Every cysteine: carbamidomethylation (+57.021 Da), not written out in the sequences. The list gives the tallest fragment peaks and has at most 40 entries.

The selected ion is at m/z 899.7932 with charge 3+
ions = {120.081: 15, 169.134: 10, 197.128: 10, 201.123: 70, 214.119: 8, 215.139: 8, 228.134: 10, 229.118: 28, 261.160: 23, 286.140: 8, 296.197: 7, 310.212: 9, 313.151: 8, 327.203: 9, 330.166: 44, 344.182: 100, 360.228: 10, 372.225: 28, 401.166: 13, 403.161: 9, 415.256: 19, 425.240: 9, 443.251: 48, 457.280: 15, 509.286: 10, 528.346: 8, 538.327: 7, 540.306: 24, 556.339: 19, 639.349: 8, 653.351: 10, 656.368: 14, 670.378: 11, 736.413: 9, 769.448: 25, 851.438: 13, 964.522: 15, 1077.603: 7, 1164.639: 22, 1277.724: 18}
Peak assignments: 372.225 (y4) | 509.286 (y5) | 736.413 (y7) | 851.438 (y8) | 964.522 (y9) | 1077.603 (y10) | 1164.639 (y11) | 1277.724 (y12) | 229.118 (b2) | 286.140 (b3) | 401.166 (b4) | 201.123 (a2) | 415.256 (int(TILS)) | 120.081 (imm F)
What it could be: {"DIGDFTVTNDGATILSLLDVQHPAGK": "good, 90%"}
PTMs: none
Intensity explained: 37%
Backbone bonds with an ion: 11 of 25
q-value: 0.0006
Protein match: T-complex protein 1 subunit alpha (TCP1, P12612)
Taxon: Saccharomyces cerevisiae
Peptide ends: one end was not made by the enzyme
Order not shown by the fragments: D1-I2, F5-I14, V20-Q21, P23-K26

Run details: The sample material stems from Saccharomyces cerevisiae. Proteins were cut into peptides with trypsin. The peptide ions were fragmented by HCD; the mass spectrometer was Q Exactive HF.